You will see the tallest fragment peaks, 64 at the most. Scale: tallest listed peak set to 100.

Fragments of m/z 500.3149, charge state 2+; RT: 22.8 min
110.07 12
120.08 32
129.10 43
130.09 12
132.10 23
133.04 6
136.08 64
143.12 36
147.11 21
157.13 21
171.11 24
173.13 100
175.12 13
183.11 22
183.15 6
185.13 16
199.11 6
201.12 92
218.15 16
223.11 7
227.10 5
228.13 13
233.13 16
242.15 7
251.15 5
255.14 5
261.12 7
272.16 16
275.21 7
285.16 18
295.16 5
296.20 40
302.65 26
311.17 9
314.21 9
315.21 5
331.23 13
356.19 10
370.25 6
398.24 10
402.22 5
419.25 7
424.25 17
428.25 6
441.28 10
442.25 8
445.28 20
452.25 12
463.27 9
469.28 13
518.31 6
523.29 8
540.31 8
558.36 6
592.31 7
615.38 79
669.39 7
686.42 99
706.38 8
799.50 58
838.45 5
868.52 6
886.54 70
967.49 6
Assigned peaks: 147.11 y_1 +K, 218.15 y_2 +A, 331.23 y_3 +L, 445.28 y_4 +N, 558.36 y_5 +L, 615.38 y_6 +G, 686.42 y_7 +A, 799.50 y_8 +L, 886.54 y_9 +S, 201.12 b_2 +IS, 314.21 b_3 +L, 669.39 b_7, 129.10 y_1-H2O, 130.09 y_1-NH3, 428.25 y_4-NH3, 868.52 y_9-H2O, 183.11 b_2-H2O, 296.20 b_3-H2O, 424.25 b_5-H2O, 173.13 a_2, 143.12 internal-GL-CO, 157.13 internal-LA-CO, 171.11 internal-GL, 185.13 internal-LA, 228.13 internal-LN, 242.15 internal-LAG, 272.16 internal-SLA, 356.19 internal-AGLN
Possible identities: {"ISLAGLNLAK": 0.99}
Molecular formula: C45H82N12O13 | Precursor error: +2.8 ppm | Share of listed intensity explained: 68% | Bond coverage: 9 of 9 | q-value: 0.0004 | Order not shown by the fragments: none

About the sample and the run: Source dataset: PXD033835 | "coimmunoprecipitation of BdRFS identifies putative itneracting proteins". The sample was sourced from Brachypodium distachyon. Experimental condition: material: leaf; health: healthy; extract: co-immunoprecipitation eluate, in-gel trypsin digest. The protease used was trypsin. The peptide ions were fragmented by HCD; the mass spectrometer was Q Exactive HF.